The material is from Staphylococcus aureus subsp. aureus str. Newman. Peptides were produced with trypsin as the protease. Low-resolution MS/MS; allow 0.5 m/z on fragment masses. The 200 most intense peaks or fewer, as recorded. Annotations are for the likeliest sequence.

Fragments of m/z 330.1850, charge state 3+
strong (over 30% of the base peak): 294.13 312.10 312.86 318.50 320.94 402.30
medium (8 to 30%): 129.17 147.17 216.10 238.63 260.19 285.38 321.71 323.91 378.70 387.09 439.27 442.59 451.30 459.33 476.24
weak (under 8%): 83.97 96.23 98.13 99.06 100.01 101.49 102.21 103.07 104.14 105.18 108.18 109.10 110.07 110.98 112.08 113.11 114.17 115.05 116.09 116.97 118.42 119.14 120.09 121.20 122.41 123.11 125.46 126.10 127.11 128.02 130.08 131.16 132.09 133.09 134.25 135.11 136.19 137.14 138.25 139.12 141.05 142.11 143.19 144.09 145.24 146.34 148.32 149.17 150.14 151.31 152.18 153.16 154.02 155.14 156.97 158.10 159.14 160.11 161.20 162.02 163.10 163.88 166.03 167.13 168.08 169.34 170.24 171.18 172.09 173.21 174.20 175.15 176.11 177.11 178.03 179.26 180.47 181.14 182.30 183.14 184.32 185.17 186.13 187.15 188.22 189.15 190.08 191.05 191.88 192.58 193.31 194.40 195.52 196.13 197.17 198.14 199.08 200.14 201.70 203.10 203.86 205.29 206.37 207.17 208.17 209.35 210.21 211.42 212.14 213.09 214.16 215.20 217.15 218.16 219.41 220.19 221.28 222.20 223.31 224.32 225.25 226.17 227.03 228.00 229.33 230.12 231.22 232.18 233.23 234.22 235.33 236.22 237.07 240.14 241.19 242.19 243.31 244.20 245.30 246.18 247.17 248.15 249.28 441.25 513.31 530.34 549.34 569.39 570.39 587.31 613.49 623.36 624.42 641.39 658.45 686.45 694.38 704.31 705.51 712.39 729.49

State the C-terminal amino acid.
The residue is lysine (K).

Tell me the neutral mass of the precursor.
987.533 Da, found by subtracting 1.00728 from the m/z and multiplying the difference by 3.

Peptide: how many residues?
Peptide length = 9 residues.

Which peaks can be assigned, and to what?
147.17	y1
260.19	y2
402.30	y4
201.70	y4++
530.34	y5
387.09	y7++
451.30	y8++
216.10	b2
459.33	b4
230.12	b4++
587.31	b5
294.13	b5++
129.17	y1-H2O
242.19	y2-H2O
513.31	y5-NH3
198.14	b2-H2O
312.10	b3-H2O
441.25	b4-H2O
221.28	b4-H2O++
285.38	b5-H2O++
378.70	y7-NH3++ or y7-H2O++

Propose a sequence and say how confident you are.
{"SKNEQAALK": "99%"}

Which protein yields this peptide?
Uncharacterized protein (NWMN_1631, A0A0H3KH29), residues 93 to 101.

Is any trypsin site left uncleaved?
The peptide has 1, after K2.

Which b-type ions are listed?
b2, b4 and b5.